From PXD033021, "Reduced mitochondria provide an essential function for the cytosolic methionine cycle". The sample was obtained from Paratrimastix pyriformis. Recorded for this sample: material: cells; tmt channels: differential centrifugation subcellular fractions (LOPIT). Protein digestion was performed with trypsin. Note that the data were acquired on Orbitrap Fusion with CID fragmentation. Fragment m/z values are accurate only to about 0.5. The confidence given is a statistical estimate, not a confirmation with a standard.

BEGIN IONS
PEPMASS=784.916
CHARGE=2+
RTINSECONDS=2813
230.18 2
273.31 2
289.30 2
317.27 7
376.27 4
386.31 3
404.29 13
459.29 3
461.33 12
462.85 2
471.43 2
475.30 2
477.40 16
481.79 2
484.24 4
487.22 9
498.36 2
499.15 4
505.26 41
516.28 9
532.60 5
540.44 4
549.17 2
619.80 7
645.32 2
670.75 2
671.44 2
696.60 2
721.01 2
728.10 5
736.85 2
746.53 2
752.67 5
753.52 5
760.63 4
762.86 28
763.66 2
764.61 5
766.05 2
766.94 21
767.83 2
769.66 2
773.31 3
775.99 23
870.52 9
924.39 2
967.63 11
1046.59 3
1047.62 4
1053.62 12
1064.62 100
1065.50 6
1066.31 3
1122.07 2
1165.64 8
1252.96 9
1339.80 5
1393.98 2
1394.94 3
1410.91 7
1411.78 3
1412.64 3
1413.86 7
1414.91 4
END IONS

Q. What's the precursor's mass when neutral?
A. (m/z − 1.00728) × 2 = 1567.817 Da.

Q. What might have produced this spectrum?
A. [TMT6plex]-SSTPPPGAEQGVGR
How sure: 0.99
Not ruled out: nothing close

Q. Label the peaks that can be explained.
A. 289.30 (a1), 317.27 (b1), 376.27 (a2), 386.31 (b2-H2O), 404.29 (b2), 475.30 (y10-H2O²⁺), 477.40 (a3), 484.24 (y10²⁺), 487.22 (b3-H2O), 498.36 (y5-H2O), 505.26 (b3), 516.28 (y5), 773.31 (y8), 775.99 (precursor-H2O²⁺), 870.52 (y9), 967.63 (y10), 1046.59 (y11-H2O), 1047.62 (y11-NH3), 1053.62 (b9), 1064.62 (y11), 1065.50 (y11 iso1), 1165.64 (y12)

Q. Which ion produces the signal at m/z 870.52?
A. Ion y9 is the peak at m/z 870.52: the last 9 residues (PGAEQGVGR), charge 1+.